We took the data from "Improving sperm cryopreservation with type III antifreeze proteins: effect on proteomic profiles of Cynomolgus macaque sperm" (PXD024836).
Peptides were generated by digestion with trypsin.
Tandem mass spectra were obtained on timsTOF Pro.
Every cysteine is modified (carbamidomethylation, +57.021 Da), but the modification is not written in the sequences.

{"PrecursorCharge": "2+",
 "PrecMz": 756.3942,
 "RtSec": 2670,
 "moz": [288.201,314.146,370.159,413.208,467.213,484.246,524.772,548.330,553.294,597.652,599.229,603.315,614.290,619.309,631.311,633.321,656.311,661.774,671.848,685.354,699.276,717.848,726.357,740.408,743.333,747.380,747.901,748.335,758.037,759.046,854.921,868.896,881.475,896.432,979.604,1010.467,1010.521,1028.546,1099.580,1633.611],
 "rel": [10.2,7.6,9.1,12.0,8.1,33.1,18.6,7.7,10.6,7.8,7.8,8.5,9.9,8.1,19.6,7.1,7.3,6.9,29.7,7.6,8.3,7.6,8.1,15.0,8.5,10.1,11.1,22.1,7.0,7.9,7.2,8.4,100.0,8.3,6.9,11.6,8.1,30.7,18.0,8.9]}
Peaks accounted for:
413.208  b(4)
467.213  b(5)-NH3
484.246  b(5)
603.315  a(6)
614.290  b(6)-NH3
631.311  b(6)
685.354  y(6)
747.380  parent-H2O++
881.475  y(8)
1010.521  y(9)-H2O
1028.546  y(9)
1099.580  y(10)
Best match: AVNQAFPVSNTHVK - probable, 90%
Chemical formula: C67H106N20O20; Precursor error: -10.2 ppm; Cleavages seen: 4 of 13; Measured neutral mass: 1510.774 Da; Peptide ends: one end was not made by the enzyme; Residues the ladder does not order: A1-Q4, P7-V8, S9-K14